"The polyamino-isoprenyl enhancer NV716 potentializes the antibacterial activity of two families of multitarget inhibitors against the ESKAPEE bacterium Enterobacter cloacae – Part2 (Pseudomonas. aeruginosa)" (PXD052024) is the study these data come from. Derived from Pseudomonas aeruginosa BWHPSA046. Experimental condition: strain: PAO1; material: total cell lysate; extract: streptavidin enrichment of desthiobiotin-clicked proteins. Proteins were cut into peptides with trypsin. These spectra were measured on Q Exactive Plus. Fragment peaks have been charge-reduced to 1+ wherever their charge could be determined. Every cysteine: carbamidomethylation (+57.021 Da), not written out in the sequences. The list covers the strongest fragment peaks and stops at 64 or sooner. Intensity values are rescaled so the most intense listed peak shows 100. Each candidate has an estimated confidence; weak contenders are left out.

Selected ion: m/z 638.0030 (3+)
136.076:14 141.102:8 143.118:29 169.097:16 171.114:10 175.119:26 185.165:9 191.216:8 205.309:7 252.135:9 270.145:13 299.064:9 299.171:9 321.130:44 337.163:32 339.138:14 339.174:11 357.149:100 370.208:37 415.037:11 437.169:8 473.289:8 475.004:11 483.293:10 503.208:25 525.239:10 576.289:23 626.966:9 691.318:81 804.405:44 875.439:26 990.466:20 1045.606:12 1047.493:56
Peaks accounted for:
y1 175.12
y4 576.29
y5 691.32
y6 804.41
y7 875.44
y8 990.47
y9 1047.49
b2 171.11
b3 299.17
b4 370.21
b5 483.29
a2 143.12
int PA-CO 141.10
int PA 169.10
int PAT-H2O 252.14
int PAT 270.15
Assignment: GIQALPATLGDALDCLQR, probability 99%
PTMs: only the fixed ones
Theoretical neutral mass: 1910.9884 Da
Precursor mass error: -0.6 ppm
Explained intensity: 55%
Measured neutral mass: 1910.987 Da
Stretches of unproven order: G1-I2, P6-L9, C15-Q17